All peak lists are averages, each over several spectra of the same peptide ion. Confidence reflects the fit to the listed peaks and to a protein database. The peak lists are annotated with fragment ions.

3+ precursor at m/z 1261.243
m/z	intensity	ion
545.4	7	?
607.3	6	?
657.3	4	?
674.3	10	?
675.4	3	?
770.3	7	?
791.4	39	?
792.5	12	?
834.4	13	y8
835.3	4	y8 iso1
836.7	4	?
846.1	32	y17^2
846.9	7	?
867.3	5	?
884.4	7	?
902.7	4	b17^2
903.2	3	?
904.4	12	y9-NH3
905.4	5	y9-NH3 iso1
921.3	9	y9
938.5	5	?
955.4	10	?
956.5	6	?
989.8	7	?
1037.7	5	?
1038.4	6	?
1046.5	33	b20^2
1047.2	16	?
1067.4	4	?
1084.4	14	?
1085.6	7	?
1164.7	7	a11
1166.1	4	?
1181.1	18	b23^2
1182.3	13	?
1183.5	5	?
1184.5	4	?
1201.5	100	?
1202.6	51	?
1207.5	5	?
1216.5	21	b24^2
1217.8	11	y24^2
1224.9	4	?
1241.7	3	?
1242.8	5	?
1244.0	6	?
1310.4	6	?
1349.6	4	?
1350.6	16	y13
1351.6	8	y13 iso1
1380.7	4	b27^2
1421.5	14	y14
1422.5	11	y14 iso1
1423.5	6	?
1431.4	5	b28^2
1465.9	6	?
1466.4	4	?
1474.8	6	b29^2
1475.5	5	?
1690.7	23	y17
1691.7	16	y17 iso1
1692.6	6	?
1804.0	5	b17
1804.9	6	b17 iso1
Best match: LSTHTHTLSLTGVNELVC(cam)GAPGDAPC(cam)ATSPC(cam)GGAGC(cam)R
Match confidence: 60%

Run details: Sample source (organism): Rattus norvegicus. These are CID spectra. Fragment tolerance: 0.5 m/z.